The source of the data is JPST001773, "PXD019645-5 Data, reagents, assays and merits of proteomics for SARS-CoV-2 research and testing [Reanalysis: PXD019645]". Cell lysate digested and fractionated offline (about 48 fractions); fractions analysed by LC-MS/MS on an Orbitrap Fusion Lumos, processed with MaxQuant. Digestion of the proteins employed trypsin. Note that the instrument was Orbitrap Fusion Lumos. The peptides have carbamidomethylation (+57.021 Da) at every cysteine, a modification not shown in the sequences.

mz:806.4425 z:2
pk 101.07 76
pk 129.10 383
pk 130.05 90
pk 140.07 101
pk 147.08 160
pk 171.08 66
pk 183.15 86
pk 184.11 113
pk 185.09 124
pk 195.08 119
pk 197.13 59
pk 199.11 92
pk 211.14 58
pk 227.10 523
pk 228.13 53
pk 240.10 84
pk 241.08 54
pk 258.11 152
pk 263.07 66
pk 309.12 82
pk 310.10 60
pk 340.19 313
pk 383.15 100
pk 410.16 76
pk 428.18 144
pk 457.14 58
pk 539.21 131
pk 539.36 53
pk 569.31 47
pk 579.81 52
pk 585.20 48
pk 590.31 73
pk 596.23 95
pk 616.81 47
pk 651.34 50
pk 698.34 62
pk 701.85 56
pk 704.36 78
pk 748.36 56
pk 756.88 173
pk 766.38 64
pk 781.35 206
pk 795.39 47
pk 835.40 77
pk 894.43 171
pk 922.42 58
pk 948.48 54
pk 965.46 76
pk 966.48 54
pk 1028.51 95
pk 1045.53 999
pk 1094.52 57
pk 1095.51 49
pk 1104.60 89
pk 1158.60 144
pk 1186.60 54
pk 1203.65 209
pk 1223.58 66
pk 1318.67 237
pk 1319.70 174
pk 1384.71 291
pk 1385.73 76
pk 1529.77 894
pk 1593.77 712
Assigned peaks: 590.31 (y5), 704.36 (y6), 835.40 (y7), 948.48 (y8), 1045.53 (y9), 1158.60 (y10), 579.81 (y10^2), 1384.71 (y12), 129.10 (y1-H2O), 1028.51 (y9-NH3), 211.14 (b2-NH3), 340.19 (internal PEL), 569.31 (internal PLMNL)
Possible peptides:
1) KVPELPLMNLENSK (confident)
Modified residues: none | Molecular formula: C71H122N18O22S | Bonds covered: 7 of 13 | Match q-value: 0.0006 | Order not fixed by the main ion series: K1-V2, P3-E4, L10-K14